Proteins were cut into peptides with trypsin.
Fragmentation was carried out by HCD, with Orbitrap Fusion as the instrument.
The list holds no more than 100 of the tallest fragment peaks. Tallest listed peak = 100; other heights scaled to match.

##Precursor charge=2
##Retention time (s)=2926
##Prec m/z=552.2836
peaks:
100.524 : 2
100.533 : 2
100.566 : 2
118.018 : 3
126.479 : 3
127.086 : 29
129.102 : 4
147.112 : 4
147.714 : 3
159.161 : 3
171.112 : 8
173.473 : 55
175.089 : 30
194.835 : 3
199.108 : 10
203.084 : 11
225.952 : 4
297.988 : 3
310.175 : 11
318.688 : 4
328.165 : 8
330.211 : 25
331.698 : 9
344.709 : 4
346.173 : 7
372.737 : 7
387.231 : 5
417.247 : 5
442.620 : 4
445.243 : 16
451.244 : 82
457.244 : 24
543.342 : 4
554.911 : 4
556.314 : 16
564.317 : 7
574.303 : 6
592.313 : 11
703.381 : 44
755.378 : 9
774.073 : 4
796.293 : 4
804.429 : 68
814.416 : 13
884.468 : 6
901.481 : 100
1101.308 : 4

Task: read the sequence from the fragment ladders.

Since the precursor at m/z 552.2836 has charge 2+, its neutral mass is 1102.553 Da.

y ions read from the C-terminal end; the starting point is water plus a proton (19.018):
y1 147.112: +128.094 = K
y2 310.175: +163.063 = Y
y3 457.244: +147.069 = F
y4 556.314: +99.070 = V
y5 703.381: +147.067 = F
y6 804.429: +101.048 = T
y7 901.481: +97.052 = P
From the last y ion up to MH+: 202.08 = a gap, perhaps A + M, or D + S, or T + T

What the steps support is (202.08 Da)PTFVFYK; they leave the rest open.

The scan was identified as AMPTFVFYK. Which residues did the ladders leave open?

The gap of 202.08 is AM, calculated 202.078.
The whole peptide comes to 1102.552 Da, against 1102.553 measured.

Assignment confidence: 0.99
Marked peaks: y1-H2O (129.10), y1 (147.11), int PT-CO (171.11), a2 (175.09), int PT (199.11), b2 (203.08), y2 (310.18), int PTFV (445.24), y7++ (451.24), y3 (457.24), y4 (556.31), int PTFVF (592.31), y5 (703.38), int PTFVFY (755.38), y6 (804.43), y7 (901.48)